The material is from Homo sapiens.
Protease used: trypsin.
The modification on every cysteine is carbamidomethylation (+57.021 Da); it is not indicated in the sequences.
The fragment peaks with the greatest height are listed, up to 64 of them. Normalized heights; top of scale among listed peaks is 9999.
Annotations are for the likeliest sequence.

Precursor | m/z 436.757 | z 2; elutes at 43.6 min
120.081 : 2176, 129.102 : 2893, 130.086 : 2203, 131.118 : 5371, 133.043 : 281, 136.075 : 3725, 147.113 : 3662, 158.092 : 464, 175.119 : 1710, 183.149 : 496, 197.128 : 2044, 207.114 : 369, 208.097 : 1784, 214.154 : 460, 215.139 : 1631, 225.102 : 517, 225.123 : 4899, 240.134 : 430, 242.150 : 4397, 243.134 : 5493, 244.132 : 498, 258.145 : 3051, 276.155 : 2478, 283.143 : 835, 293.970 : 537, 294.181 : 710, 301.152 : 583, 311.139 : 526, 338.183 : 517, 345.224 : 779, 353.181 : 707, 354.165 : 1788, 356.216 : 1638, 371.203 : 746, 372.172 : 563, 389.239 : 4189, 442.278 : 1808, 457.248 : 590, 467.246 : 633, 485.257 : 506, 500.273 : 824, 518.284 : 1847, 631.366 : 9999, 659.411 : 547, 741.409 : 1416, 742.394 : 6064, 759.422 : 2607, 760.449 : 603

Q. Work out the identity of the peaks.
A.
147.113,y1 +K
276.155,y2 +E
389.239,y3 +L
518.284,y4 +E
631.366,y5 +L
759.422,y6 +Q
242.150,b2 +LQ
129.102,y1-H2O
130.086,y1-NH3
258.145,y2-H2O
500.273,y4-H2O
741.409,y6-H2O
742.394,y6-NH3
225.123,b2-NH3
467.246,b4-NH3
214.154,a2
215.139,internal LE-CO
243.134,internal LE
356.216,internal LEL
485.257,internal LELE

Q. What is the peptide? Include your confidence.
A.
* LQLELEK	99%

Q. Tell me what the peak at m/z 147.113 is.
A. m/z: 147.113 | Ion: y1 | Description: the last residue (K), charge 1+

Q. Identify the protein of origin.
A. Kinesin heavy chain isoform 5A (KIF5A, Q12840), residues 738 to 744.